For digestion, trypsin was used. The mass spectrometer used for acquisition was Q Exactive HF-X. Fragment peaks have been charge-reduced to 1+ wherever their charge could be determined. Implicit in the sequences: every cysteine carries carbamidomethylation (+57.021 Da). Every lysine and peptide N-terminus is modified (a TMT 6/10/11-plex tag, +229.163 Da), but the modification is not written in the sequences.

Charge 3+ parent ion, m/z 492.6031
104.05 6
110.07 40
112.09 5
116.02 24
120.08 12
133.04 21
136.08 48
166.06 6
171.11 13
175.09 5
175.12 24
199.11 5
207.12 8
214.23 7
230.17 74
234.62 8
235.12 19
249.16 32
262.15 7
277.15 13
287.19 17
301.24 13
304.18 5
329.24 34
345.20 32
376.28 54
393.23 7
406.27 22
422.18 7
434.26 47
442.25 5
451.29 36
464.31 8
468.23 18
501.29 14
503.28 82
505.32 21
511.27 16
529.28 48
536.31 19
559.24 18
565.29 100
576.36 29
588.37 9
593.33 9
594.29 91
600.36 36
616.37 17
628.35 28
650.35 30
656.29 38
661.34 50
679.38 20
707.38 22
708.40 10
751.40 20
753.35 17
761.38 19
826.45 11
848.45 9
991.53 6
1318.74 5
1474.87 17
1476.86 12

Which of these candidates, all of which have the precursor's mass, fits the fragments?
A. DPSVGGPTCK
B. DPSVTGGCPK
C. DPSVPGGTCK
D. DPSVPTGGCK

Pick D, DPSVPTGGCK. How many b and y ions match? 7 for A, 6 for B, 8 for C and 11 for D.

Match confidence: confident, 99%
Fragment matches: 133.04: imm(C(cam)), 230.17: tag ion, 345.20: b1, 376.28: y1, 442.25: b2, 501.29: a3, 511.27: b3-H2O, 529.28: b3, 536.31: y2, 593.33: y3, 600.36: a4, 628.35: b4, 650.35: y4, 751.40: y5, 826.45: b6, 848.45: y6